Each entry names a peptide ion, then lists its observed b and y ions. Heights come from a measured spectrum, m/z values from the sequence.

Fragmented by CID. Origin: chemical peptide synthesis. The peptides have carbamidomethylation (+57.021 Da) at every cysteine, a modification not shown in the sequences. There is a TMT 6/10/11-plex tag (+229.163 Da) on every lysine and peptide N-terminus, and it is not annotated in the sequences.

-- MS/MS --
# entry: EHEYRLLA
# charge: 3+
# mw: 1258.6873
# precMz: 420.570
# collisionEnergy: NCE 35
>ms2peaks
m=203.139 i=43 [y2]
m=248.639 i=714 [b2^2+]
m=313.161 i=585 [b3^2+]
m=359.213 i=400 [b1]
m=382.719 i=71 [y6^2+]
m=394.692 i=71 [b4^2+]
m=451.248 i=86 [y7^2+]
m=472.324 i=343 [y4]
m=496.272 i=943 [b2]
m=529.285 i=514 [b6^2+]
m=585.827 i=1000 [b7^2+]
m=625.314 i=100 [b3]
m=635.388 i=685 [y5]
m=764.430 i=486 [y6]

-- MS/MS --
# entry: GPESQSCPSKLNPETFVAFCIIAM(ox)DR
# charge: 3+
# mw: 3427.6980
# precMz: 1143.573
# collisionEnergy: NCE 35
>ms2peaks
m=513.287 i=91 [b3]
m=758.895 i=182 [b10^2+]
m=815.410 i=273 [b6]
m=872.459 i=1000 [b12^2+]
m=894.417 i=45 [y7]
m=975.440 i=91 [b7]
m=985.506 i=273 [b14^2+]
m=1036.030 i=136 [b15^2+]
m=1041.486 i=136 [y8]
m=1109.564 i=136 [b16^2+]
m=1112.523 i=136 [y9]
m=1159.525 i=136 [b9]
m=1194.617 i=227 [b18^2+]
m=1211.591 i=45 [y10]
m=1227.640 i=91 [y19^2+]
m=1268.151 i=91 [b19^2+]
m=1358.660 i=91 [y11]
m=1404.709 i=91 [b21^2+]
m=1458.716 i=91 [y23^2+]
m=1459.707 i=136 [y12]
m=1461.251 i=91 [b22^2+]
m=1571.764 i=45 [y25^2+]
m=1627.800 i=273 [b25^2+]
m=1685.803 i=227 [y14]
m=1743.910 i=91 [b12]
m=1799.845 i=45 [y15]

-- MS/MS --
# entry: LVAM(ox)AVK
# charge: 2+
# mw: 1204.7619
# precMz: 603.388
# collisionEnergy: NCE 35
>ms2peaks
m=343.254 i=810 [b1]
m=376.276 i=1000 [y1]
m=442.323 i=520 [b2]
m=475.344 i=280 [y2]
m=513.360 i=370 [b3]
m=546.381 i=310 [y3]
m=660.395 i=150 [b4]
m=693.417 i=180 [y4]
m=731.432 i=160 [b5]
m=764.454 i=270 [y5]
m=830.501 i=480 [b6]
m=863.522 i=820 [y6]

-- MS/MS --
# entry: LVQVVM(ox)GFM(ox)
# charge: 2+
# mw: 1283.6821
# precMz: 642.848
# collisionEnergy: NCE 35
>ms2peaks
m=313.122 i=100 [y2]
m=343.254 i=40 [b1]
m=370.143 i=250 [y3]
m=442.323 i=150 [b2]
m=517.179 i=810 [y4]
m=570.381 i=130 [b3]
m=616.247 i=330 [y5]
m=669.450 i=390 [b4]
m=715.315 i=90 [y6]
m=768.518 i=1000 [b5]
m=843.374 i=130 [y7]
m=915.553 i=630 [b6]
m=942.442 i=40 [y8]
m=972.575 i=300 [b7]
m=1119.643 i=710 [b8]

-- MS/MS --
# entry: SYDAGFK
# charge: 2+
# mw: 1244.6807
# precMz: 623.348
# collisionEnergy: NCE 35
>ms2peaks
m=317.202 i=70 [b1]
m=376.276 i=110 [y1]
m=480.266 i=70 [b2]
m=523.344 i=70 [y2]
m=580.366 i=150 [y3]
m=595.292 i=1000 [b3]
m=651.403 i=940 [y4]
m=666.330 i=70 [b4]
m=723.351 i=60 [b5]
m=766.430 i=110 [y5]
m=870.419 i=80 [b6]
m=929.493 i=130 [y6]

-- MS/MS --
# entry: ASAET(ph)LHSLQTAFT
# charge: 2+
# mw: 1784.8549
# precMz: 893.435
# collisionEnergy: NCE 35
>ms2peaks
m=301.207 i=50 [b1]
m=388.239 i=30 [b2]
m=439.219 i=20 [y4]
m=459.276 i=40 [b3]
m=510.242 i=80 [b7^2+]
m=553.758 i=90 [b8^2+]
m=567.277 i=60 [y5]
m=588.319 i=110 [b4]
m=599.779 i=20 [y10^2+]
m=610.300 i=110 [b9^2+]
m=674.329 i=720 [b10^2+]
m=680.361 i=60 [y6]
m=724.853 i=260 [b11^2+]
m=743.335 i=30 [y13^2+]
m=760.371 i=860 [b12^2+]
m=767.393 i=110 [y7]
m=769.333 i=80 [b5]
m=833.906 i=1000 [b13^2+]
m=882.417 i=30 [b6]
m=904.452 i=110 [y8]
m=1017.536 i=160 [y9]
m=1019.476 i=290 [b7]
m=1106.508 i=20 [b8]
m=1198.550 i=30 [y10]
m=1219.592 i=60 [b9]
m=1327.593 i=10 [y11]
m=1347.651 i=50 [b10]
m=1398.630 i=10 [y12]
m=1485.662 i=20 [y13]

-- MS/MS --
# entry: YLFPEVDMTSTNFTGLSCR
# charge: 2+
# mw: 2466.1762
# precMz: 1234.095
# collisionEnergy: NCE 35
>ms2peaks
m=393.234 i=280 [b1]
m=422.182 i=20 [y3]
m=506.318 i=540 [b2]
m=535.266 i=10 [y4]
m=592.287 i=50 [y5]
m=653.386 i=720 [b3]
m=693.335 i=50 [y6]
m=750.439 i=10 [b4]
m=840.403 i=60 [y7]
m=879.481 i=200 [b5]
m=907.906 i=20 [y16^2+]
m=954.446 i=70 [y8]
m=978.550 i=120 [b6]
m=981.440 i=10 [y17^2+]
m=1037.982 i=10 [y18^2+]
m=1055.494 i=80 [y9]
m=1093.577 i=520 [b7]
m=1142.526 i=140 [y10]
m=1243.574 i=80 [y11]
m=1325.665 i=60 [b9]
m=1374.614 i=750 [y12]
m=1412.697 i=20 [b10]
m=1489.641 i=250 [y13]
m=1513.745 i=20 [b11]
m=1588.709 i=160 [y14]
m=1627.787 i=40 [b12]
m=1717.752 i=50 [y15]
m=1774.856 i=40 [b13]
m=1814.805 i=1000 [y16]
m=1875.904 i=20 [b14]
m=1932.925 i=10 [b15]
m=1961.873 i=240 [y17]